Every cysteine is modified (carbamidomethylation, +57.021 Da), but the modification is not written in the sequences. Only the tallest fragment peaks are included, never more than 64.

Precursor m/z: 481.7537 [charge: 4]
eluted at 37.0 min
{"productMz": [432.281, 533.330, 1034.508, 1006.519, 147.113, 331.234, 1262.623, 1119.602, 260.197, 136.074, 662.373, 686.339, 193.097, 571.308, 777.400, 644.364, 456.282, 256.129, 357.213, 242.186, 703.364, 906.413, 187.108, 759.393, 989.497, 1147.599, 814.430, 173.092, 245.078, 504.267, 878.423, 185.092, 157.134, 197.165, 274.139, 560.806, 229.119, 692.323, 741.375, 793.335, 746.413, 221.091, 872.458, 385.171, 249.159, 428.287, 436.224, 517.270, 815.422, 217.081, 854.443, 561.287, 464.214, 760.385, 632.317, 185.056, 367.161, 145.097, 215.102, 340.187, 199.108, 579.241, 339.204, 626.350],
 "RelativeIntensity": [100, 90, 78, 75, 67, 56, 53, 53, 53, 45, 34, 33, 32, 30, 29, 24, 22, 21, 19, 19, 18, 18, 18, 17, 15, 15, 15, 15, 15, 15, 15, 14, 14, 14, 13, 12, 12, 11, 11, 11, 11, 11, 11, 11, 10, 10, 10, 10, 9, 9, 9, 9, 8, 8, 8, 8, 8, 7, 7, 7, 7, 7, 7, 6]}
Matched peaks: y1 +K at 147.11 | y2 +I at 260.20 | y3 +A at 331.23 | y4 +T at 432.28 | y5 +T at 533.33 | y6 +E at 662.37 | y7 +D at 777.40 | b2 +KL at 242.19 | b3 +D at 357.21 | b4 +V at 456.28 | b5 +D at 571.31 | b6 +D at 686.34 | b7 +K at 814.43 | b9 +GY at 1034.51 | b10 +I at 1147.60 | b11 +D at 1262.62 | y6-H2O at 644.36 | y7-H2O at 759.39 | b3-H2O at 339.20 | b3-NH3 at 340.19 | a4 at 428.29 | a9 at 1006.52 | a10 at 1119.60 | internal TA-CO at 145.10 | internal TA at 173.09 | internal DV-CO at 187.11 | internal GY-CO at 193.10 | internal DV at 215.10 | internal DE-CO at 217.08 | internal GY at 221.09 | internal LD at 229.12 | internal DE at 245.08 | internal TTA-H2O at 256.13 | internal TTA at 274.14 | internal DKGY at 464.21 | imm(Y) at 136.07
Call: KLDVDDKGYIDETTAIK (99%)
Mods: none
Formula: C84H138N20O31
Monoisotopic mass: 1922.9837 Da
Error: +1.0 ppm
Bonds covered: 14 of 16
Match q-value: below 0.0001
From protein: Fimbrin (SMACR_06170, A0A8S8ZRL9)
Species: Sordaria macrospora

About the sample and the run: The sample under study is from Sordaria macrospora. Sample conditions: strain: R19027 (wild type); genotype: wild type; genome: PRJNA391581; material: mycelium; time: 7 days; medium: BMM liquid medium; method: trypsin digestion, pH 8. The digest was prepared with trypsin.